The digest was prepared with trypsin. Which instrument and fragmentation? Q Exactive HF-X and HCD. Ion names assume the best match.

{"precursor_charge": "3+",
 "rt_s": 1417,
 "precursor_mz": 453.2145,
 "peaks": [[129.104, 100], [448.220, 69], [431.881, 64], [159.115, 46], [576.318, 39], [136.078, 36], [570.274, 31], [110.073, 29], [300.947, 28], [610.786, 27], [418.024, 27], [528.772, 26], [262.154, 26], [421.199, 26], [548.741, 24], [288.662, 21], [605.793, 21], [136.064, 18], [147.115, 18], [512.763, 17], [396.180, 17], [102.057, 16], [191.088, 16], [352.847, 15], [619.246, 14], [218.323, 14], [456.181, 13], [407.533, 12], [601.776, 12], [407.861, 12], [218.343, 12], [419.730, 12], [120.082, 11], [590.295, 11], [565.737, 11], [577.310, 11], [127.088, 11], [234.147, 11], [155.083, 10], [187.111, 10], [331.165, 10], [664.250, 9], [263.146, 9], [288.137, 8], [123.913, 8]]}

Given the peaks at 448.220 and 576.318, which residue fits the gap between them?
Taking the difference yields 128.098, in agreement with lysine (K), residue mass 128.095.

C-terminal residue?
R = arginine.

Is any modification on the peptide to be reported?
Modified: yes (oxidation on M1).

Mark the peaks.
y2 (262.154) | y4 (448.220) | y5 (576.318) | y5++ (288.662) | y7++ (419.730) | y9++ (512.763) | y10++ (570.274) | y11++ (605.793) | b10++ (548.741) | b2-CH4SO (155.083) | b5-CH4SO (456.181) | b6-CH4SO (619.246) | a2 (191.088) | parent-CH4SO+++ (431.881) | imm E (102.057) | imm Y (136.078)

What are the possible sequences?
M[+15.9949]ADGEYVKGESR (99%)

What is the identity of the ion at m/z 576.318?
Ion: y5. m/z: 576.318. Corresponds to the last 5 residues (KGESR), charge 1+.